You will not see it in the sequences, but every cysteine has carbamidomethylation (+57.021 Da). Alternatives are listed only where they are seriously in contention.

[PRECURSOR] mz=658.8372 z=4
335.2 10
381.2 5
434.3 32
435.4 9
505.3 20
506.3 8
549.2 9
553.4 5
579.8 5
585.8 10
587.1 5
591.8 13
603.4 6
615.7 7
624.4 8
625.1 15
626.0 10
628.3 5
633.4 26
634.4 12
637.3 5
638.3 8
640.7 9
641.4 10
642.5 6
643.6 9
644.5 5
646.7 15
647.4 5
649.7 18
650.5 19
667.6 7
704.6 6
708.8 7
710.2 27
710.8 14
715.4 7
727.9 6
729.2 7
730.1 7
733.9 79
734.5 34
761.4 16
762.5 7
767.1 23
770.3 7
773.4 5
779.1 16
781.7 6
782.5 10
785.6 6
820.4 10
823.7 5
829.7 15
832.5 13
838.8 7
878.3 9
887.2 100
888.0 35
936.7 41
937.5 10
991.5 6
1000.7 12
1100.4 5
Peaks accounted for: 335.2 (y2) | 434.3 (y3) | 505.3 (y4) | 633.4 (y5) | 761.4 (y6) | 381.2 (y6++) | 643.6 (b12++) | 779.1 (b15++) | 829.7 (b16++) | 887.2 (b17++) | 591.8 (b17+++) | 936.7 (b18++) | 1000.7 (b19++) | 1100.4 (b21++) | 733.9 (b21+++) | 767.1 (b22+++) | 820.4 (b23+++ or b16-H2O++) | 435.4 (y3 M+1) | 506.3 (y4 M+1) | 634.4 (y5 M+1) | 762.5 (y6 M+1)
Ranking:
1. AATTILHQHAIQGDVTDVQQAVCR, confident
Formula: C110H182N36O37S
Cleavages seen: 9 of 23
Residues whose order the peaks leave open: A1-Q12, G13-V15, C23-R24

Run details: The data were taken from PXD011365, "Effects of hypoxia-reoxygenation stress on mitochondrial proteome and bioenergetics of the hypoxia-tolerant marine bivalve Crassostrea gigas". Sample from Magallana gigas. Sample conditions: material: gill mitochondria; extract: phosphoprotein-enriched mitochondrial proteins. Proteolytic enzyme: trypsin. Low-resolution MS/MS; allow 0.5 m/z on fragment masses.